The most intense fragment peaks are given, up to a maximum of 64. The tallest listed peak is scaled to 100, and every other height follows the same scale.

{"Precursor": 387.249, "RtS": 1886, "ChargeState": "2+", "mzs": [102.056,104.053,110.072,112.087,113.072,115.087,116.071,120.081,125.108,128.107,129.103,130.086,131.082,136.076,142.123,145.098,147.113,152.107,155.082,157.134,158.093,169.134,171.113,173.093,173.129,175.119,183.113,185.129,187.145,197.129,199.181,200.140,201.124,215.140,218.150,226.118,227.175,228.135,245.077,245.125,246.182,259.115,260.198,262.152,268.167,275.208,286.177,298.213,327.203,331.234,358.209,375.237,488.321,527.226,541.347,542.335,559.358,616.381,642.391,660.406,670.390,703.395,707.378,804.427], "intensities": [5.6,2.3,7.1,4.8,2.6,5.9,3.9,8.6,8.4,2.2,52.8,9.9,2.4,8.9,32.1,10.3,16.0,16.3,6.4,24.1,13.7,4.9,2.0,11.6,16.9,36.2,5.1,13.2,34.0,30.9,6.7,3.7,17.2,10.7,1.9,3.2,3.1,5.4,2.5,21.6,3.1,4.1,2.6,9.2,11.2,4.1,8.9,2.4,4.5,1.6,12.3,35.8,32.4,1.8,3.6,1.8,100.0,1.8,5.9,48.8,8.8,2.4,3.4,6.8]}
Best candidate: LTAIISR - moderate, 70%; or LTALLSR - very low, 25%
Identified fragments (first sequence): y1 at 175.119; y2 at 262.152; y3 at 375.237; y4 at 488.321; y5 at 559.358; y6 at 660.406; b2 at 215.140; b3 at 286.177; y1-NH3 at 158.093; y2-NH3 at 245.125; y3-NH3 at 358.209; y5-H2O at 541.347; y5-NH3 at 542.335; y6-H2O at 642.391; b2-H2O at 197.129; b3-H2O at 268.167; a2 at 187.145; int. TA-CO at 145.098; int. TA-H2O at 155.082; int. AI-CO at 157.134; int. TA at 173.093; int. IS-CO at 173.129; int. IS-H2O at 183.113; int. AI at 185.129; int. II-CO at 199.181; int. IS at 201.124; int. II at 227.175; int. AII at 298.213; immonium R-NH3 at 112.087

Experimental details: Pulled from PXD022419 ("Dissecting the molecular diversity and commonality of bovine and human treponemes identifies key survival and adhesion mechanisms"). Recorded for this sample: material: cell pellet. For digestion, trypsin was used. Tandem mass spectra were obtained on Q Exactive.